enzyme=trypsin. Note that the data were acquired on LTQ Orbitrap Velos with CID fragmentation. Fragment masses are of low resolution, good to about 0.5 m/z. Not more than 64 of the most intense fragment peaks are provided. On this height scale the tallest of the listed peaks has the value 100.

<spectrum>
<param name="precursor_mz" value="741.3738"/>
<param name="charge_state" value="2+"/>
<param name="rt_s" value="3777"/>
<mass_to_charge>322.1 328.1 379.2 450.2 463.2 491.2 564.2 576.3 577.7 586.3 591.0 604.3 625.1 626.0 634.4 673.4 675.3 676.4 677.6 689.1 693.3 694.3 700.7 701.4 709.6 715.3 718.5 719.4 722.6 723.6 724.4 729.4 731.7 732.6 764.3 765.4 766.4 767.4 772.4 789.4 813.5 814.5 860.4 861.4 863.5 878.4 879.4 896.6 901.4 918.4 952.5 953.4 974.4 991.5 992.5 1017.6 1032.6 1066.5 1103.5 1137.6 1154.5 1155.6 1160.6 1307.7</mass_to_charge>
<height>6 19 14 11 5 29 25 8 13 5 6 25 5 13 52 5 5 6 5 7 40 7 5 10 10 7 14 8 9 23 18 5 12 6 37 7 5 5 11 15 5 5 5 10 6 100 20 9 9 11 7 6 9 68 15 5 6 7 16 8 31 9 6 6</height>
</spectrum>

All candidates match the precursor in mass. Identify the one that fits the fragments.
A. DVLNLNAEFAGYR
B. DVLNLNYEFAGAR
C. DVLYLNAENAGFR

The answer is DVLYLNAENAGFR, option C. Matched b and y ions per candidate: 6 for A, 6 for B and 21 for C.

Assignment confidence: very high, 99%
Peak identities:
* 322.1 = y(2)
* 328.1 = b(3)
* 379.2 = y(3)
* 450.2 = y(4)
* 463.2 = a(4)
* 491.2 = b(4)
* 564.2 = y(5)
* 576.3 = a(5)
* 577.7 = y(10)²⁺
* 586.3 = b(5)-H2O
* 604.3 = b(5)
* 634.4 = y(11)²⁺
* 675.3 = y(6)-H2O
* 693.3 = y(6)
* 694.3 = y(6) 13C
* 701.4 = b(6)-NH3
* 718.5 = b(6)
* 719.4 = b(6) 13C
* 764.3 = y(7)
* 765.4 = y(7) 13C
* 772.4 = b(7)-NH3
* 789.4 = b(7)
* 860.4 = y(8)-H2O
* 861.4 = y(8)-NH3
* 878.4 = y(8)
* 879.4 = y(8) 13C
* 901.4 = b(8)-NH3
* 918.4 = b(8)
* 974.4 = y(9)-NH3
* 991.5 = y(9)
* 992.5 = y(9) 13C
* 1032.6 = b(9)
* 1103.5 = b(10)
* 1137.6 = y(10)-NH3
* 1154.5 = y(10)
* 1155.6 = y(10) 13C
* 1160.6 = b(11)
* 1307.7 = b(12)